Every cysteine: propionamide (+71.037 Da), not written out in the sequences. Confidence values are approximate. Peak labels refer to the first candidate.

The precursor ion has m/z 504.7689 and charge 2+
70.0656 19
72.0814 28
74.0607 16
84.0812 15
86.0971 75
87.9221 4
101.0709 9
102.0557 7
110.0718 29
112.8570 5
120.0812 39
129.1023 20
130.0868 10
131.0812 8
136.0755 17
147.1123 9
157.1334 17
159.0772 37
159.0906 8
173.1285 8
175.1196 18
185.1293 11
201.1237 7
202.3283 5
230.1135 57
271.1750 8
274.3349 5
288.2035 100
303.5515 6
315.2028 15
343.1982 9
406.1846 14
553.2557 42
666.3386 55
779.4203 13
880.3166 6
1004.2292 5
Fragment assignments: 175.1196 y1 +R, 406.1846 y3 +CG, 553.2557 y4 +F, 666.3386 y5 +L, 779.4203 y6 +I, 159.0772 b2 +TG, 230.1135 b3 +A, 343.1982 b4 +I, 74.0607 a1, 131.0812 a2, 315.2028 a4, 157.1334 AI-CO internal, 185.1293 AI internal, 86.0971 L/I immonium, 120.0812 F immonium
Possible sequences:
1) TGAILFCGR - 99%
Formula: C44H73N13O12S; Monoisotopic mass: 1007.5222 Da; Bond coverage: 6 of 8; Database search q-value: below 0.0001

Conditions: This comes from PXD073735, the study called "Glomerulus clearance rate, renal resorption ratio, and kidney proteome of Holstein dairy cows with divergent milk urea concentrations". The sample derives from Bos taurus. Experimental condition: strain: German Holstein; material: kidney cortex and medulla; medium: total mixed ration, 15% crude protein. Cleavage enzyme: trypsin. Measured on Q Exactive HF.